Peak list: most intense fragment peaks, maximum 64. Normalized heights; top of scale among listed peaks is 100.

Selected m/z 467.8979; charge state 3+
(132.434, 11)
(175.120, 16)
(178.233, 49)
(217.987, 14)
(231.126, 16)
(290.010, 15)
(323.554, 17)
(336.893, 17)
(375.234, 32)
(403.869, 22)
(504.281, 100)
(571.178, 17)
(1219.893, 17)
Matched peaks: 504.281 [y4]; 375.234 [y3]; 175.120 [y1]
Peptide call: KHEINEM[+15.9949]ESLR (0.90)
Mods: oxidation on M7
Molecular formula: C57H96N18O21S
Share of listed intensity explained: 43%
Backbone bonds with an ion: 3 of 10
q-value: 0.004
Organism: Trichoplusia ni

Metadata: Species listed for the study: Spodoptera frugiperda and Trichoplusia ni. Experimental condition: strain: High Five; material: cells; extract: tryptic peptides, high pH reversed-phase prefractionated; method: MaxQuant Andromeda peak list, HCD FTMS. Proteins were subjected to digestion with trypsin. Fragment m/z values are singly charged equivalents where a charge could be assigned, and as recorded otherwise.